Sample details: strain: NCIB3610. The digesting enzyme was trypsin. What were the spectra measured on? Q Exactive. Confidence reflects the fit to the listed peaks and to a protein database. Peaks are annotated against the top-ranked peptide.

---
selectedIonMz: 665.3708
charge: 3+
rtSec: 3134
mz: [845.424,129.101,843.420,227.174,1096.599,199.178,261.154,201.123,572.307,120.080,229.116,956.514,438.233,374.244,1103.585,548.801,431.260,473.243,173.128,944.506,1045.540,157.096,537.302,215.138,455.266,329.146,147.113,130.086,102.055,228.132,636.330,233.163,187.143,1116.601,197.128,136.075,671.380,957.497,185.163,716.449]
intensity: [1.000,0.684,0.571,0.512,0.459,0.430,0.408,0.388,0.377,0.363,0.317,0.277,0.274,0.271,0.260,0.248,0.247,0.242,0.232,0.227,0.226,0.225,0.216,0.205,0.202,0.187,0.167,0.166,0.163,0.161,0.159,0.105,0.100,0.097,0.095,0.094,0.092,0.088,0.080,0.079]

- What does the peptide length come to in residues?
  A total of 21 residues.

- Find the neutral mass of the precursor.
  It comes to 1993.091 Da, via (m/z − 1.00728) × 3.

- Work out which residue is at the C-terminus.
  K = lysine.

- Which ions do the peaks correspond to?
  {"y1 +K": 147.113, "y2 +N": 261.154, "y4 +AV": 431.260, "y8": 845.424, "y9 +V": 944.506, "y10 +T": 1045.540, "y11 +A": 1116.601, "b2 +GV": 157.096, "b3 +A": 228.132, "b5 +NL": 455.266, "y1-NH3": 130.086, "b5-NH3": 438.233, "b6-NH3": 537.302, "a2": 129.101, "internal-TV-CO": 173.128, "internal-TV": 201.123, "E immonium": 102.055}

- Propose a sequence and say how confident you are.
  - GVANLVLGPGATVGDELAVNK 0.99

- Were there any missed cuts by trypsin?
  Zero missed sites.

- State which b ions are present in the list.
  b2, b3 and b5.

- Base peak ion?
  The ion at m/z 845.424 is y8, corresponding to the last 8 residues (GDELAVNK), charge 1+.